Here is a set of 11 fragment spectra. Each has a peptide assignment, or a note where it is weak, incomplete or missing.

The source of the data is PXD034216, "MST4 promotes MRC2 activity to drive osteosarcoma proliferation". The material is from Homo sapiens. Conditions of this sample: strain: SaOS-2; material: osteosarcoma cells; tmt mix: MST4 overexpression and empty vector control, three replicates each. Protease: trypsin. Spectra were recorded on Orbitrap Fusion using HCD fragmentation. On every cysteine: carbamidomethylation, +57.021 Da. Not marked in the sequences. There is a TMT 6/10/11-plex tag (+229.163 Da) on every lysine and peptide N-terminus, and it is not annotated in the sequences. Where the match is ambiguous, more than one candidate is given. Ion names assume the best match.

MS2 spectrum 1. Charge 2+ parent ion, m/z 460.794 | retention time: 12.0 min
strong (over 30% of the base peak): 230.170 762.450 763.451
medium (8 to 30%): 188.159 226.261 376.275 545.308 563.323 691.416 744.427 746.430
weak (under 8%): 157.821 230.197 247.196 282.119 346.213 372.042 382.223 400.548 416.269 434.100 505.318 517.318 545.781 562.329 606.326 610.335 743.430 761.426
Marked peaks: nothing assigned
Sequences that fit: no peptide assigned

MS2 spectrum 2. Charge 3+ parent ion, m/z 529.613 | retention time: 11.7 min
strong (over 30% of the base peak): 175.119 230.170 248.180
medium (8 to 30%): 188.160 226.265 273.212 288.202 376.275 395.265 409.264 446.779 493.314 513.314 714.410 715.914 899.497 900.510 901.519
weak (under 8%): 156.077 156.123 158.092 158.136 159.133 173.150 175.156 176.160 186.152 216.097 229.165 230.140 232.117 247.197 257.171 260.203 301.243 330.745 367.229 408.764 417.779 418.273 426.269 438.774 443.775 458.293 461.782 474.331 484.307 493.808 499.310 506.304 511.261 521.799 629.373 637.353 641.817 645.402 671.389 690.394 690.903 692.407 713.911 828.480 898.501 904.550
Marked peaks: nothing assigned
Sequences that fit: no confident match

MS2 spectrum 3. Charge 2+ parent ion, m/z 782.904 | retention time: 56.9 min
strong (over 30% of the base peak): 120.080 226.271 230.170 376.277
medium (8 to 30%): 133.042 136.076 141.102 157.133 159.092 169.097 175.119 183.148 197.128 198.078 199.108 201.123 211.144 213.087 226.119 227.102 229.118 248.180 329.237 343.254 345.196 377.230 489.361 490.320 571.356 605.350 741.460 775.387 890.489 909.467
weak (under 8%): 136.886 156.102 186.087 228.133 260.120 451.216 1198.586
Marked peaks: nothing assigned
Sequences that fit: unidentified

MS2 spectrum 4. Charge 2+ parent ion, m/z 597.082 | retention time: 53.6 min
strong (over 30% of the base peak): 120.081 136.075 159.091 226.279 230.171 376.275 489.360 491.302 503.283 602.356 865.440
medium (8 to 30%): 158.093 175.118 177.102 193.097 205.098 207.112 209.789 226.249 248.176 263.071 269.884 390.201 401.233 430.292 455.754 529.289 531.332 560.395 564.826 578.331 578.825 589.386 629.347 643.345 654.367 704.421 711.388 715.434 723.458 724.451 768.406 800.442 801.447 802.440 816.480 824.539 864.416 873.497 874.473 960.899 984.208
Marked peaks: nothing assigned
Sequences that fit: not identified

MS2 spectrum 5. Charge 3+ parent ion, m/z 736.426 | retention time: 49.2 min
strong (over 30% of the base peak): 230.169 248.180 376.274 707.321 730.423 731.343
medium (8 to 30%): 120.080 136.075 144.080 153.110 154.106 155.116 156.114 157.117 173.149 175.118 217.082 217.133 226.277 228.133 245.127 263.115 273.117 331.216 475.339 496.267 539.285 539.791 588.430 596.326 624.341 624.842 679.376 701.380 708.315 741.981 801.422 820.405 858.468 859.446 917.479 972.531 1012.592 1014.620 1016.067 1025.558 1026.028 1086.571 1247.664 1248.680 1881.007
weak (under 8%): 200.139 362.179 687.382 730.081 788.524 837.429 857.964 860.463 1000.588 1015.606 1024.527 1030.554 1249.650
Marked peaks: nothing assigned
Sequences that fit: not identified

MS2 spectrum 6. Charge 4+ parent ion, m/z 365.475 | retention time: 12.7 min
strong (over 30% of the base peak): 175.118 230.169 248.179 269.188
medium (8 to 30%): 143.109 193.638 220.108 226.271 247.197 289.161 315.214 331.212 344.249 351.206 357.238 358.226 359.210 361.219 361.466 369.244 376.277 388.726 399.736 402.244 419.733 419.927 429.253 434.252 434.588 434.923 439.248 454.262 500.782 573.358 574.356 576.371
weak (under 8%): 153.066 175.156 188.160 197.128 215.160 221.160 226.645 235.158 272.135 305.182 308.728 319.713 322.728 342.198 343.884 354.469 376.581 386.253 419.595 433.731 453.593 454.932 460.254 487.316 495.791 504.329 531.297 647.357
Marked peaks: nothing assigned
Sequences that fit: no peptide assigned

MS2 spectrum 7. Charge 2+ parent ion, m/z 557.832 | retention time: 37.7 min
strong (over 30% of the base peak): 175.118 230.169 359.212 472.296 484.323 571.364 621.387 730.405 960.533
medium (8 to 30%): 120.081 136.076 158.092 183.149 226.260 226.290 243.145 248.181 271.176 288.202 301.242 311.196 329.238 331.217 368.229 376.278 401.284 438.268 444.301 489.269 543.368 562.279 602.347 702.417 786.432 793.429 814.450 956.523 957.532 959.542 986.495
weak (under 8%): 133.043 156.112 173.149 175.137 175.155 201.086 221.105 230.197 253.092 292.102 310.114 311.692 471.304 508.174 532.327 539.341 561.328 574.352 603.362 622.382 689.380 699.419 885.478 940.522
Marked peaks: y(1) +R = 175.118 | y(2) +I = 288.202 | y(6) = 786.432 | b(1) +V = 329.238 | b(2) +C = 489.269 | b(3) +L = 602.347 | b(4) +Q = 730.405 | y(1)-NH3 = 158.092 | y(2)-NH3 = 271.176 | y(3)-NH3 = 368.229 | a(1) = 301.242 | a(3) = 574.352 | a(4) = 702.417 | immonium C(cam) = 133.043 | whole tag = 230.169
Sequences that fit:
#1 VCLQPIR | highly likely

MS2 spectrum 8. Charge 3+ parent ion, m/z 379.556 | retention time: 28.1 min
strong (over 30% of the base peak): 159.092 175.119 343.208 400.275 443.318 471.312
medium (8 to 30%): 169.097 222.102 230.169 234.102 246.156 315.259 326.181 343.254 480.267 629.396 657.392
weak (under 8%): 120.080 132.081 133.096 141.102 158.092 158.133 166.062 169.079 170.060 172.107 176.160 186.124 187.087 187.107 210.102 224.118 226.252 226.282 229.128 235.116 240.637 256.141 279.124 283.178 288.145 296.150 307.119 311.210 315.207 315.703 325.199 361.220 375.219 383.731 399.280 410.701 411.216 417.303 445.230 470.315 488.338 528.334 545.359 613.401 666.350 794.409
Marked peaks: nothing assigned
Sequences that fit: none found

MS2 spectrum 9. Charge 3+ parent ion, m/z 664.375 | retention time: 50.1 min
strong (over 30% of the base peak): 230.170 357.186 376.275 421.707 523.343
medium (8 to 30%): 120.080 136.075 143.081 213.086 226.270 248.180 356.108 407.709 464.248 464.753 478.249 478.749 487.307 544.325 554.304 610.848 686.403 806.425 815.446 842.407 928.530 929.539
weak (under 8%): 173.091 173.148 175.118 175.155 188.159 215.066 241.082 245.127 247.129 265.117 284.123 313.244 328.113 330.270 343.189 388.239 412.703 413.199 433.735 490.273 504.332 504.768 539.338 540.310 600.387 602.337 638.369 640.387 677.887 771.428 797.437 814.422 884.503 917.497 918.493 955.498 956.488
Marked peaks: nothing assigned
Sequences that fit: no confident match

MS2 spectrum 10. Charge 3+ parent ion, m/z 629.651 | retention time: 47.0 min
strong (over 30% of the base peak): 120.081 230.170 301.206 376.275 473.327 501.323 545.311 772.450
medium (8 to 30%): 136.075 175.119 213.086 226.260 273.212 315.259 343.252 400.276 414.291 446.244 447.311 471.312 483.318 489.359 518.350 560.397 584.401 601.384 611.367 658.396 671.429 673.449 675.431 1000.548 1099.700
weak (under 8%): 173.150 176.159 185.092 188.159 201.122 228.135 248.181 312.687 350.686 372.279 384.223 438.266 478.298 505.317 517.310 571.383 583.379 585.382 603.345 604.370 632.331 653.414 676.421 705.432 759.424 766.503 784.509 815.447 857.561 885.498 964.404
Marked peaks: nothing assigned
Sequences that fit: none found

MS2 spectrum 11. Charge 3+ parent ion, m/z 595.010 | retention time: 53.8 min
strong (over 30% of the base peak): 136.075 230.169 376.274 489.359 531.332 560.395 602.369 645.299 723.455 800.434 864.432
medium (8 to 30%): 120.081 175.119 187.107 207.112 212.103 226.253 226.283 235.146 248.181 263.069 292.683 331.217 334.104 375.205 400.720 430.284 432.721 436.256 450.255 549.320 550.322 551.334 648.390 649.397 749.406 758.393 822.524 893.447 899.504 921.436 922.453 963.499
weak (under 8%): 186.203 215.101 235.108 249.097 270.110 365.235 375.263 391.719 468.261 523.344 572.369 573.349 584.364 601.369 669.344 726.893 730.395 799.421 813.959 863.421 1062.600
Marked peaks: nothing assigned
Sequences that fit: unknown